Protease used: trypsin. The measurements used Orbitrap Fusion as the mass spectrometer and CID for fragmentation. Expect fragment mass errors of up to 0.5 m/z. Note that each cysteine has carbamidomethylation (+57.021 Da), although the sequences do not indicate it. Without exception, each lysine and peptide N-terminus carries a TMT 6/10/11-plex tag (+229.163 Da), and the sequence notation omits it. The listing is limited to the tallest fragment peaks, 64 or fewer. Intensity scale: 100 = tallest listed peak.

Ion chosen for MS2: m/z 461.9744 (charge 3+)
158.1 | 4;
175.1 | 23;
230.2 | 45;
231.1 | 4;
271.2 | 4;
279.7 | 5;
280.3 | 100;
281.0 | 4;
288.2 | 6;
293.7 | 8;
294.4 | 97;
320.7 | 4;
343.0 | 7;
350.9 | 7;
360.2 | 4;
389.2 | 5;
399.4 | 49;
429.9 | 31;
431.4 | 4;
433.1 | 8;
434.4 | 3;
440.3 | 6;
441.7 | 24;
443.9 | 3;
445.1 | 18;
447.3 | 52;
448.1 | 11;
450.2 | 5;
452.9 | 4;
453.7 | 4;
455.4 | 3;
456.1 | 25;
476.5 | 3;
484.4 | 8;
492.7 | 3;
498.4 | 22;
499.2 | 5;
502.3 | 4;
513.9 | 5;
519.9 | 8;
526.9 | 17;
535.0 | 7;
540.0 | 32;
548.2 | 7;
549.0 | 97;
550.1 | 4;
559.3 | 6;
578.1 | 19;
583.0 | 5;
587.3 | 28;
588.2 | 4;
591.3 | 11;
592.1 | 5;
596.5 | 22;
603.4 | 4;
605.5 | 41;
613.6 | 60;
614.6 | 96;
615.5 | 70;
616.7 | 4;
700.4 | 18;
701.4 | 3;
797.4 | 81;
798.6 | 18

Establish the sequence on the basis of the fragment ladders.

With a charge of 3+, the precursor at m/z 461.9744 amounts to 1382.901 Da as a neutral molecule.

y series, C-terminal end first, starting from the mass of water plus a proton (19.018):
y1 175.1: +156.1 = R
y2 288.2: +113.1 = L/I
y3 389.2: +101.0 = T
y4 502.3: +113.1 = L/I
y5 603.4: +101.1 = T
y6 700.4: +97.0 = P
y7 797.4: +97.0 = P
From the last y ion up to MH+: 586.5 = K(+229.16) with the terminal +229.16

The match is KPPTITIR (calculated mass 1382.902 Da). The mass differences alone cannot distinguish L from I.

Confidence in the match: 90%
Competing matches: KPPTITLR (prob. 5%)
Marked peaks for the first candidate: y1 (175.1), y2 (288.2), b1^2 (294.4), y6^2 (350.9), y3 (389.2), y7^2 (399.4), b4^2 (441.7), precursor-H2O^3 (456.1), y4-H2O (484.4), b5^2 (498.4), y4 (502.3), b6-H2O^2 (540.0), b6^2 (549.0), a1 (559.3), b1 (587.3), b1 iso1 (588.2), b7-H2O^2 (596.5), y5 (603.4), b7^2 (605.5), y6 (700.4), y6 iso1 (701.4), y7 (797.4), y7 iso1 (798.6)